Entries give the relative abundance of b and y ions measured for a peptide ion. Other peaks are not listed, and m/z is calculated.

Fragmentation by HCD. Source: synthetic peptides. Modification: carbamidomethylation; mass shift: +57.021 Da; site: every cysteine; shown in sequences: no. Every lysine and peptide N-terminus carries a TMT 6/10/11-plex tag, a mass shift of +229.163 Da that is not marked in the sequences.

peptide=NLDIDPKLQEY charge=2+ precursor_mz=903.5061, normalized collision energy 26
344.213;6 b1 | 457.297;6 b2 | 572.324;23 b3 |
627.877;7 b7++ | 684.419;11 b8++ | 685.408;5 b4 |
748.448;17 b9++ | 800.435;99 b5 | 812.969;28 b10++ |
1006.577;100 y6 | 1121.604;8 y7 | 1234.688;16 y8 |
1349.715;6 y9 | 1462.799;3 y10

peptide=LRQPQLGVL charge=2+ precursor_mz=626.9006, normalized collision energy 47
132.102;16 y1 | 231.170;17 y2 | 343.254;29 b1 |
362.737;31 b4++ | 426.766;100 b5++ | 483.308;24 b6++ |
499.355;59 b2 | 511.819;34 b7++ | 627.414;14 b3 |
724.467;16 b4 | 852.525;28 b5 | 910.547;9 y8 |
1022.631;16 b7

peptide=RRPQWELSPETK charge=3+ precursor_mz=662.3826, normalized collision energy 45
193.639;3 b1++ | 271.690;4 b2++ | 352.213;14 y4++ |
376.276;84 y1 | 384.246;12 b4++ | 386.271;26 b1 |
477.323;100 y2 | 541.806;48 b6++ | 542.372;6 b2 |
598.349;5 b7++ | 606.366;49 y3 | 639.425;3 b3 |
641.865;4 b8++ | 703.419;96 y4 | 754.912;10 b10++ |
767.484;4 b4 | 790.451;42 y5 | 800.438;6 y11++ |
805.436;4 b11++ | 903.535;16 y6 | 953.563;6 b5 |
1032.578;4 y7 | 1082.606;11 b6 | 1195.690;4 b7 |
1443.768;3 y10